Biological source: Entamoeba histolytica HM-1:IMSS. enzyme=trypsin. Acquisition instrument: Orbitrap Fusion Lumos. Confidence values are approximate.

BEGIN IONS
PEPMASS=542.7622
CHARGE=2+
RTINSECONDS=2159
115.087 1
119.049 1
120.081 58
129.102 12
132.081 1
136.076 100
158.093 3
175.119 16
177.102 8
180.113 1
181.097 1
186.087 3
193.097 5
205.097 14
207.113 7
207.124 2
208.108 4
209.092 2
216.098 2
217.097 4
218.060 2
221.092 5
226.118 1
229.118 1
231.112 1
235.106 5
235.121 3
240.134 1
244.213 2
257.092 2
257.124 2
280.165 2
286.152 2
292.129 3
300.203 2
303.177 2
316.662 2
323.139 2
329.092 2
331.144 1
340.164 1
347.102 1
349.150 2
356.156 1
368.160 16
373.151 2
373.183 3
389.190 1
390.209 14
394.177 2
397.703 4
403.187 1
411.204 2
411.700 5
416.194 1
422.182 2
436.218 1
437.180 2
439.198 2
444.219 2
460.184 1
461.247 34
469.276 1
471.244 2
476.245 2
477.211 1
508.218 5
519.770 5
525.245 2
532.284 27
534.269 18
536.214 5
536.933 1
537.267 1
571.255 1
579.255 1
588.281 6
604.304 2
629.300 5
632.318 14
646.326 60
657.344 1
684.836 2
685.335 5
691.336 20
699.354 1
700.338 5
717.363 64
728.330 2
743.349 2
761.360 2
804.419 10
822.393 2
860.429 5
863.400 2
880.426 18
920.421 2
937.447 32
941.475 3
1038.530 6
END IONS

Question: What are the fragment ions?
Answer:
175.119	y1 +R
303.177	y2 +Q
390.209	y3 +S
461.247	y4 +A
532.284	y5 +A
646.326	y6 +N
717.363	y7 +A
880.426	y8 +Y
937.447	y9 +G
205.097	b2 +FG
368.160	b3 +Y
439.198	b4 +A
158.093	y1-NH3
286.152	y2-NH3
373.183	y3-NH3
444.219	y4-NH3
629.300	y6-NH3
699.354	y7-H2O
700.338	y7-NH3
863.400	y8-NH3
920.421	y9-NH3
536.214	b5-NH3
177.102	a2
340.164	a3
411.204	a4
186.087	internal-AN
193.097	internal-GY-CO
207.113	internal-YA-CO
216.098	internal-SQ
221.092	internal-GY
235.106	internal-YA
257.124	internal-ANA
292.129	internal-GYA
349.150	internal-YAN
120.081	F immonium
136.076	Y immonium

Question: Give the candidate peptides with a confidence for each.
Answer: FGYANAASQR 99%
Probable co-eluting peptide: KEC(cam)GLPHISQATER [z=3] - y4 476.245, b5 588.281, y5 604.304, b6 685.335, y6 691.336, y7 804.419, b7 822.393, y8 941.475, y9 1038.530